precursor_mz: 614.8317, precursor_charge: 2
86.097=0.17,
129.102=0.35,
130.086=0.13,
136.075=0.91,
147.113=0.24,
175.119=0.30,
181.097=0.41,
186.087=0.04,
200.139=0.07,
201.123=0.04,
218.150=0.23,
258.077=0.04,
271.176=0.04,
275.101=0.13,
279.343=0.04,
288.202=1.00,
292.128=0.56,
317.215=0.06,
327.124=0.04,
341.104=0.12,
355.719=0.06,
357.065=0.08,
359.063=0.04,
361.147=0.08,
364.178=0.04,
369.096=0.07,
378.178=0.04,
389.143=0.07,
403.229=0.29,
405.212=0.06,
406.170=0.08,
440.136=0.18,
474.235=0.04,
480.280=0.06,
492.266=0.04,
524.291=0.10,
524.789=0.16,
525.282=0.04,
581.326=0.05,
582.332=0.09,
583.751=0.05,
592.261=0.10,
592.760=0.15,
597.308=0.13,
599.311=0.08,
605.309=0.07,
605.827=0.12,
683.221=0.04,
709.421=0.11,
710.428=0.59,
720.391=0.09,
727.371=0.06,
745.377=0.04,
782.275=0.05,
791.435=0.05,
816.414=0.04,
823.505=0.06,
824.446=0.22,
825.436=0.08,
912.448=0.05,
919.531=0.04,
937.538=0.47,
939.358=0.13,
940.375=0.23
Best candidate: YQIDKTYVAK [99%]
Modifications: none
Elemental formula: C57H89N13O17
Mass error: -0.9 ppm
Explained intensity: 45%
Protein match: Pseudouridine synthase (BATR1942_09460, A0ABN3ZA07)
Protein positions: 126-135
Species: Bacillus atrophaeus
Explained peaks: immonium L/I 86.097; y1-H2O 129.102; y1-NH3 130.086; immonium Y 136.075; y1 147.113; y2-H2O 200.139; y2-NH3 201.123; y2 218.150; b2-NH3 275.101; b2 292.128; y3 317.215; b3 405.212; y4 480.280; y9-H2O²⁺ 524.291; y9-NH3²⁺ 524.789; y5 581.326; p-H2O²⁺ 605.827; y6 709.421; y7 824.446; b7 912.448; y8-H2O 919.531; y8 937.538

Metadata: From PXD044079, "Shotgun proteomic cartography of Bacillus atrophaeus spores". Species of origin: Bacillus atrophaeus ATCC 9372. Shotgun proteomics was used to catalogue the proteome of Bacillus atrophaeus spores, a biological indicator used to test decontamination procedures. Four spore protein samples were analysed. Recorded for this sample: strain: ATCC 9372; material: spores; extract: SDS-PAGE single band, trypsin digest. The digesting enzyme was trypsin. For these measurements the instrument was Q Exactive HF.